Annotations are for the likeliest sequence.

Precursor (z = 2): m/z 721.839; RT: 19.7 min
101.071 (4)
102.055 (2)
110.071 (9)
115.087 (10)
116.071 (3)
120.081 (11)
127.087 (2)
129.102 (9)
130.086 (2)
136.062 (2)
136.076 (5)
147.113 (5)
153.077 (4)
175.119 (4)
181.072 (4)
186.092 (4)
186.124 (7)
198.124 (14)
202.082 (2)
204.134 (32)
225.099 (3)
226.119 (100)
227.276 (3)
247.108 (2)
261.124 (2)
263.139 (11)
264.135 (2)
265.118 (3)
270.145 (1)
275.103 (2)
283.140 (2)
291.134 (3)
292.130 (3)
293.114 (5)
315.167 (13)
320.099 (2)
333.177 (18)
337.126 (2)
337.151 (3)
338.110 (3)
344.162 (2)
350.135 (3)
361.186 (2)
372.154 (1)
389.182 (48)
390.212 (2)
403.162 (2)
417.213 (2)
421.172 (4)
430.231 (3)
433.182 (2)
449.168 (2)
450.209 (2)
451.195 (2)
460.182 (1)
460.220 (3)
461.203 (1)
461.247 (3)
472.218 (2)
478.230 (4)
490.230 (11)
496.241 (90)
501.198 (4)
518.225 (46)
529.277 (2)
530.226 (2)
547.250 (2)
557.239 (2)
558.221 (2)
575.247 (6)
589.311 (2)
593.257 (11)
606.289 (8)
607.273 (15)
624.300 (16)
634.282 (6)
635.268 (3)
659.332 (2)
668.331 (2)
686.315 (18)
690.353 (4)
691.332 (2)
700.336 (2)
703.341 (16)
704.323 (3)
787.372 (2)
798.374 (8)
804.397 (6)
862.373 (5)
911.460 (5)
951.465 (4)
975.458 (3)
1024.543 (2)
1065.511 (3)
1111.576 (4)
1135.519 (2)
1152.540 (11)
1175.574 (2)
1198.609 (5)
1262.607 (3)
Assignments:
  101.07 imm(Q)
  102.06 imm(E)
  110.07 imm(H)
  153.08 a1
  175.12 y1
  181.07 b1
  337.13 b3-18
  450.21 b4-18
  529.28 y4
  798.37 y7-64
  862.37 y7
  911.46 y8-64
  975.46 y8
  1024.54 y9-64
  1111.58 y10-64
  1175.57 y10
  1198.61 y11-64
  1262.61 y11
Sequence: (+43.01)-HSSLLGEM(+15.99)PQER
Assignment confidence: 40%

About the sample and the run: The protease here was trypsin. Tandem mass spectra were obtained by HCD.